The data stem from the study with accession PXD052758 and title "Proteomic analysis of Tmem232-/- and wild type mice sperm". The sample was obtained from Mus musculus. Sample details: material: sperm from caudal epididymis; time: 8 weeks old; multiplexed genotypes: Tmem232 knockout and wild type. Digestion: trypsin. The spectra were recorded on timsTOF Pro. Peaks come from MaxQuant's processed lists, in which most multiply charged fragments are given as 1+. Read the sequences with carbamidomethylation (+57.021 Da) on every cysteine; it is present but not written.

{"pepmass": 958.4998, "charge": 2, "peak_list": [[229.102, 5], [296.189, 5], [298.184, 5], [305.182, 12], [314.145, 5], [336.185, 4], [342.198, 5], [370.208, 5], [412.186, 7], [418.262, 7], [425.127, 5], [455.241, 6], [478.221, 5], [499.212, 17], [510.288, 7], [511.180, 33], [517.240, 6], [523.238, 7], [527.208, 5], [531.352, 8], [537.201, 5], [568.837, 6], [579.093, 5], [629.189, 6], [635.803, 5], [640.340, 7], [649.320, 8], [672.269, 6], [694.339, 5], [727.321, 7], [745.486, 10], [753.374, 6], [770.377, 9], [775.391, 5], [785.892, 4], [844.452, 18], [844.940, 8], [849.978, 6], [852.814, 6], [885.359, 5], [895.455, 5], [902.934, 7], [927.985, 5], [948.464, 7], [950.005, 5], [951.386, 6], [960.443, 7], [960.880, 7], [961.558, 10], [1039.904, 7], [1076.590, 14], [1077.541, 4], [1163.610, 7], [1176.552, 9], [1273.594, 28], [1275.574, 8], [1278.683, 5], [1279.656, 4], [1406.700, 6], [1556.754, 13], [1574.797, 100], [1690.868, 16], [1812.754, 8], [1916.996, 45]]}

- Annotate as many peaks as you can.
  305.182 is y3, 342.198 is b3, 418.262 is y4, 499.212 is int. PAENS, 510.288 is b5, 531.352 is y5, 745.486 is y7, 753.374 is b7, 844.452 is y16++, 961.558 is y9, 1076.590 is y10, 1163.610 is y11, 1406.700 is y13, 1556.754 is y15-H2O, 1574.797 is y15

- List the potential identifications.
  IDLPAENSN[Deamidated]SETIIITGK
Confidence: 98%

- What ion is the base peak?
  At m/z 1574.797: y15, corresponding to the last 15 residues (PAENSNSETIIITGK), charge 1+.

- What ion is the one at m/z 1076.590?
  The peak at m/z 1076.590 comes from y10, that is, the last 10 residues (NSETIIITGK), charge 1+.